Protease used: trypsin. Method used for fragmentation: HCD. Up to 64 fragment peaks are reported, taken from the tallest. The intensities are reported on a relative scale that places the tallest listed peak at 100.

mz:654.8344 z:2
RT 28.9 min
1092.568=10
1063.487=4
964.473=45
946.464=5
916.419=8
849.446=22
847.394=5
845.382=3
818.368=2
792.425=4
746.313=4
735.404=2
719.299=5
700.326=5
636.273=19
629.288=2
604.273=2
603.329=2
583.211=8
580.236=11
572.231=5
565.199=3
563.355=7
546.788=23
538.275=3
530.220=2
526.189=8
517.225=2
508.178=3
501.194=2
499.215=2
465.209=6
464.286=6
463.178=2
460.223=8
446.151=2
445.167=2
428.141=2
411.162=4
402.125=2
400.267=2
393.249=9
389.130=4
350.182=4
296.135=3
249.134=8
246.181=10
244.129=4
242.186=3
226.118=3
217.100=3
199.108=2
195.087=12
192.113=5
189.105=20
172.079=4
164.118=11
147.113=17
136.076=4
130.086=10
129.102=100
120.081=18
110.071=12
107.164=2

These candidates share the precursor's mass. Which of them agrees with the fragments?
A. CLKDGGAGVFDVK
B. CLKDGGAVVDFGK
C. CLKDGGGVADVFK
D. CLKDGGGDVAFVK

Choice D (CLKDGGGDVAFVK). Matches (b and y ions) = 12 for A, 10 for B, 12 for C and 18 for D.

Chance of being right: 0.99
Ion assignments:
120.081: imm(F)
129.102: y1-H2O
130.086: y1-NH3
147.113: y1
189.105: a2
217.100: b2
242.186: int(LK)
244.129: int(KD)
246.181: y2
393.249: y3
460.223: b4
464.286: y4
538.275: y11-NH3^2
546.788: y11^2
563.355: y5
603.329: y12^2
735.404: y7
746.313: b8
792.425: y8
845.382: b9
849.446: y9
916.419: b10
946.464: y10-H2O
964.473: y10
1063.487: b11
1092.568: y11